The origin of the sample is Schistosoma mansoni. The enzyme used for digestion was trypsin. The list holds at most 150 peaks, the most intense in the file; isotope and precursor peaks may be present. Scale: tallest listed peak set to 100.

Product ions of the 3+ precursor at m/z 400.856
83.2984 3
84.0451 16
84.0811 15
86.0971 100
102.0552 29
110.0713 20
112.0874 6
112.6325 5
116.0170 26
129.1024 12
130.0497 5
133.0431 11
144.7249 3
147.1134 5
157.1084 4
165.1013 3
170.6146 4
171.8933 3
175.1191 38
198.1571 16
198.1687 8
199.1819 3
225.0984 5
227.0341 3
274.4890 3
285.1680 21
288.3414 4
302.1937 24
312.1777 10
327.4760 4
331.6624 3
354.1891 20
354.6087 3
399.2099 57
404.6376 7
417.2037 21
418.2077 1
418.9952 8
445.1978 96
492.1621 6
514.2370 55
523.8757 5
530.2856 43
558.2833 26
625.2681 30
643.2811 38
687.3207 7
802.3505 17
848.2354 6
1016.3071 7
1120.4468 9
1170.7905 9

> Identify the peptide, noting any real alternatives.
RQC(cam)LEDSHR (confidence 99%)

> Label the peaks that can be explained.
84.05,imm(E-H2O)
86.10,imm(L/I)
102.06,imm(E)
110.07,imm(H)
112.09,imm(R-NH3)
133.04,imm(C(cam))
157.11,y1-H2O
175.12,y1
225.10,int SH
285.17,b2
312.18,y2
399.21,y3
417.20,a3
418.21,a3 isotope
445.20,b3
514.24,y4
530.29,a4
558.28,b4
625.27,y5-H2O
643.28,y5
687.32,b5
802.35,b6

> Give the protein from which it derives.
Spectrin alpha chain (A0A5K4F8H0), residues 568 to 576.

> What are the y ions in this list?
y1, y2, y3, y4 and y5.

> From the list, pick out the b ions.
b2, b3, b4, b5 and b6.